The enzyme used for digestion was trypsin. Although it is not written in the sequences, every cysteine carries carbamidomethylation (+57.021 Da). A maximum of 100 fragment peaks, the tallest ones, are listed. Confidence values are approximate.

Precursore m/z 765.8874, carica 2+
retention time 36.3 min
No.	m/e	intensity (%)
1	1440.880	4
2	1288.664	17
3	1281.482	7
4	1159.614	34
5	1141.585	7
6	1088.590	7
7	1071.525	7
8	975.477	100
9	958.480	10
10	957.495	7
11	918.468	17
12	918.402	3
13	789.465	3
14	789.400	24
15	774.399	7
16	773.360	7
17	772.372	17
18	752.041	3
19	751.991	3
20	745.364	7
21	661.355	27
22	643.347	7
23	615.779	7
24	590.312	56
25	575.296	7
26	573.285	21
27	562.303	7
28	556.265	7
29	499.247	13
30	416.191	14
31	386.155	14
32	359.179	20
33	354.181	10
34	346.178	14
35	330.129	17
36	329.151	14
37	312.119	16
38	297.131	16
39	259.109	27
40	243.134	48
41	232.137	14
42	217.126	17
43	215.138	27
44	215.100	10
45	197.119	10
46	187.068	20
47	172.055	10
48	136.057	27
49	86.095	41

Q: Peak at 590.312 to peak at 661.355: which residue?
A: The spacing comes out at 71.043. That corresponds to alanine (A), residue mass 71.037.

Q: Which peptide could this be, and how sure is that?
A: IEEALGEQAPFNGR (confidence 99%)

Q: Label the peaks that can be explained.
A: 232.137 = y2 +GR, 346.178 = y3 +N, 590.312 = y5 +PF, 661.355 = y6 +A, 789.400 = y7 +Q, 918.468 = y8 +E, 975.477 = y9 +G, 1088.590 = y10 +L, 1159.614 = y11 +A, 1288.664 = y12 +E, 243.134 = b2 +IE, 329.151 = y3-NH3, 573.285 = y5-NH3, 772.372 = y7-NH3, 957.495 = y9-H2O, 958.480 = y9-NH3, 1071.525 = y10-NH3, 1141.585 = y11-H2O, 354.181 = b3-H2O, 215.138 = a2, 312.119 = internal-EEA-H2O, 330.129 = internal-EEA, 359.179 = internal-PFN, 416.191 = internal-PFNG, 86.095 = imm L/I

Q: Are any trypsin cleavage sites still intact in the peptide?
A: None.